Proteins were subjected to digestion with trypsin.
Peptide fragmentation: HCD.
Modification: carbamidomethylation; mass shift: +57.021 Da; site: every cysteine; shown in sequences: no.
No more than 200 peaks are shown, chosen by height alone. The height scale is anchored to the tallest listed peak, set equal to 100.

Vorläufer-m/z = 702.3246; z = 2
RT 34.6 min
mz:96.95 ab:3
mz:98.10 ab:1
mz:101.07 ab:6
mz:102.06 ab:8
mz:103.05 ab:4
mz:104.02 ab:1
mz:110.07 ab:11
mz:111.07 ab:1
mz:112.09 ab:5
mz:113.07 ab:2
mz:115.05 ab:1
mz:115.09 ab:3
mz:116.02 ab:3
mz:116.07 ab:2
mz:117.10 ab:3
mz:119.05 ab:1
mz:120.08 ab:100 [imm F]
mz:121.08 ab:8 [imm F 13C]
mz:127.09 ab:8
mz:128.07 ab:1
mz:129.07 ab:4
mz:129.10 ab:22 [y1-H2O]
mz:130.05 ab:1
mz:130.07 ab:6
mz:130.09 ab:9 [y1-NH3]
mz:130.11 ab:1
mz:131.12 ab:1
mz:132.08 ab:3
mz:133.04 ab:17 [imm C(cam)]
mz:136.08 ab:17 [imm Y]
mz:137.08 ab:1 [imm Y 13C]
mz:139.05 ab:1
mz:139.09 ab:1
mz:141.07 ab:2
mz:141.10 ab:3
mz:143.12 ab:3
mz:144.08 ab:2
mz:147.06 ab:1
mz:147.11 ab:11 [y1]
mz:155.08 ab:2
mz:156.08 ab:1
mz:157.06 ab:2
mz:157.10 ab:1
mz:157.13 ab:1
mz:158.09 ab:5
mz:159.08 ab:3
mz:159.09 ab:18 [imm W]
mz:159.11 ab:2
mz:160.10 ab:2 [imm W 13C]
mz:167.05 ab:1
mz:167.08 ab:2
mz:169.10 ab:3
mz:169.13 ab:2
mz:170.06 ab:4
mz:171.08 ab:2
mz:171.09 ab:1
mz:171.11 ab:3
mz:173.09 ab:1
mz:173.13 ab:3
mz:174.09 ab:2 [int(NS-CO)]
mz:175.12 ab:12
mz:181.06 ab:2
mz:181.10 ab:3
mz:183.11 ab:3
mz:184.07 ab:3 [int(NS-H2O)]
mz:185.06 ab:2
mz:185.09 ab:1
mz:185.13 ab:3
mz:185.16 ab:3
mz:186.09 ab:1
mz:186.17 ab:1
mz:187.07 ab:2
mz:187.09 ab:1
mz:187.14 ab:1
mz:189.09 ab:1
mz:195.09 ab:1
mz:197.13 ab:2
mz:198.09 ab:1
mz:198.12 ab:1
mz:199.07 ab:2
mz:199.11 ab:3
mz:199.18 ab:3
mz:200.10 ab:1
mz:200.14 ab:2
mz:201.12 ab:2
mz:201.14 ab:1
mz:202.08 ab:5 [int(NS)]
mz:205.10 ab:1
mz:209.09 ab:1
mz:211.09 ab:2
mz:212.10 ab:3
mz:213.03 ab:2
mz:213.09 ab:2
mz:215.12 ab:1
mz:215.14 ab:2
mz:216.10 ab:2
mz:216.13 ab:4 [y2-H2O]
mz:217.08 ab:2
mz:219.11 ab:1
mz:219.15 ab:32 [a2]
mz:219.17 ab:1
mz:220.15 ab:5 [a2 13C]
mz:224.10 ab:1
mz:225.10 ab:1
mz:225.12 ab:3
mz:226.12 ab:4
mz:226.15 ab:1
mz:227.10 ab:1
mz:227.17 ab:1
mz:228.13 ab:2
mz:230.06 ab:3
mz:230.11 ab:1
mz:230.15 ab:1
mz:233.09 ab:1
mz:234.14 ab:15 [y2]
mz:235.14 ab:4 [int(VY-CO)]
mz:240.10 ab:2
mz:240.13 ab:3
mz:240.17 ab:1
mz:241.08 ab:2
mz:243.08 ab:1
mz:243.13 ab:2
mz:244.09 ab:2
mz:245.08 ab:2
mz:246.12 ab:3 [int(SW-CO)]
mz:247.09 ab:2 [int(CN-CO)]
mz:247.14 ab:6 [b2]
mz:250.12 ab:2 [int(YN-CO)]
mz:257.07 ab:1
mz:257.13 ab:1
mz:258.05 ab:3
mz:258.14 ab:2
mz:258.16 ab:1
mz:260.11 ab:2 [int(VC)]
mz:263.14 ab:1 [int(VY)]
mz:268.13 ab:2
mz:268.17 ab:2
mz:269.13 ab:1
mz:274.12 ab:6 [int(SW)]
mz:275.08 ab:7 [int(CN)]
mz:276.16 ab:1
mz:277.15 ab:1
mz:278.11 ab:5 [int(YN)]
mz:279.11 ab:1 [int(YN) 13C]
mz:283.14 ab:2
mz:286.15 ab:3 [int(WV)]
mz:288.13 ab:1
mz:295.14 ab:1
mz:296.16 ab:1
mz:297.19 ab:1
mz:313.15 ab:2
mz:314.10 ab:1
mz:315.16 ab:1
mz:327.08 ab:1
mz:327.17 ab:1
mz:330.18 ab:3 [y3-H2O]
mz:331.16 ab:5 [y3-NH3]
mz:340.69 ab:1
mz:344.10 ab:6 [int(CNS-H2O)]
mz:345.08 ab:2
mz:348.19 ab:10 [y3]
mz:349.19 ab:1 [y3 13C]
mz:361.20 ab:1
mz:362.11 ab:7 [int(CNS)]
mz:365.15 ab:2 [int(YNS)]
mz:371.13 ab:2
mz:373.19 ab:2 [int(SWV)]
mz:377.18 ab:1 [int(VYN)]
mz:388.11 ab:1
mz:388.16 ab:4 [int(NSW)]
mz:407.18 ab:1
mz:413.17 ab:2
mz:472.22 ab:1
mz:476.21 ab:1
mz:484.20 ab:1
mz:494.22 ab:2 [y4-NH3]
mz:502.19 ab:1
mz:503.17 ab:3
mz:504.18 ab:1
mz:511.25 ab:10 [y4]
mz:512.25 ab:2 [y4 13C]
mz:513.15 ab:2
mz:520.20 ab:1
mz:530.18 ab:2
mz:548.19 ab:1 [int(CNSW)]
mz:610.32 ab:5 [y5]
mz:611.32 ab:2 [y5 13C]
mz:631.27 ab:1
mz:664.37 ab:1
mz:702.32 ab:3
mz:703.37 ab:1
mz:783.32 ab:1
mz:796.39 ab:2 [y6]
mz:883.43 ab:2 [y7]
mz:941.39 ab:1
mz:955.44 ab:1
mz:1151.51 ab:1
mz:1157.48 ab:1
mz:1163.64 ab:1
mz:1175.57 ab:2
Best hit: FVCNSWVYNSK
Match probability: 99%
Modified residues: only the fixed ones | Chemical formula: C64H90N16O18S | Calculated mass: 1402.6340 Da | Error: +0.5 ppm | Intensity explained: 55% | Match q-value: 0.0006 | Order not shown by the fragments: F1-V2, C3-N4